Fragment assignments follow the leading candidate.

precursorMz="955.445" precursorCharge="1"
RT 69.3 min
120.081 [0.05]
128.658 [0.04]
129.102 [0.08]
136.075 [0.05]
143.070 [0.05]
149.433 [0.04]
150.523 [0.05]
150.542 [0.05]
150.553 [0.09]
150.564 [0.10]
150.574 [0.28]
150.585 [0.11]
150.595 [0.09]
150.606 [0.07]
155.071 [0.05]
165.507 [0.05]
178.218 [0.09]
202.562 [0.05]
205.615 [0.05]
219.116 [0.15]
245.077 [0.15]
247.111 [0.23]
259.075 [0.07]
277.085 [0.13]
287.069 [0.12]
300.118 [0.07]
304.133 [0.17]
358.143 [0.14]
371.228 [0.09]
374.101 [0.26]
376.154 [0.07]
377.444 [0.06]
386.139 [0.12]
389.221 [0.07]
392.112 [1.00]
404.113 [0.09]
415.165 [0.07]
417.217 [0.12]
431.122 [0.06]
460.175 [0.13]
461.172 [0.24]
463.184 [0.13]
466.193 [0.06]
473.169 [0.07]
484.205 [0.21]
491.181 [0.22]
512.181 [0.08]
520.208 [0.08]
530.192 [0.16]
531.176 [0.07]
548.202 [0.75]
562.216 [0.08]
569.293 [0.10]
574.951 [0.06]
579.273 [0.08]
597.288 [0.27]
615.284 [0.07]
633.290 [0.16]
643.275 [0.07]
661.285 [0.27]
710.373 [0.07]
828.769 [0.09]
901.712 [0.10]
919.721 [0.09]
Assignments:
245.077: b2 +DE
392.112: b3 +M(+15.99)
491.181: b4 +V
548.202: b5 +G
661.285: b6 +I
473.169: b4-H2O
484.205: b5-CH4SO
530.192: b5-H2O
597.288: b6-CH4SO
643.275: b6-H2O
710.373: b7-CH4SO
463.184: a4
520.208: a5
633.290: a6
304.133: internal M(+15.99)VG
358.143: internal EM(+15.99)V-H2O
376.154: internal EM(+15.99)V
417.217: internal M(+15.99)VGI
136.075: Imm-Y
Peptide: DEM(+15.99)VGIIY (99%)
PTMs: oxidation on M3; Chemical formula: C42H66N8O15S; Theoretical neutral mass: 954.4368 Da; Share of listed intensity explained: 49%; Bond coverage: 5 of 7; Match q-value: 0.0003; Protein match: U5 small nuclear ribonucleoprotein 200 kDa helicase (SNRNP200, O75643); Order not fixed by the main ion series: D1-E2, I7-Y8

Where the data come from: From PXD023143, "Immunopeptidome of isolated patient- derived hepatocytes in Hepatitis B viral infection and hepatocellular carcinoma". organism=Homo sapiens. The sample: extract: HLA-I bound peptides (immunoprecipitation). Take into account that no protease digestion was applied to these peptides. Setup: Orbitrap Fusion Lumos, HCD.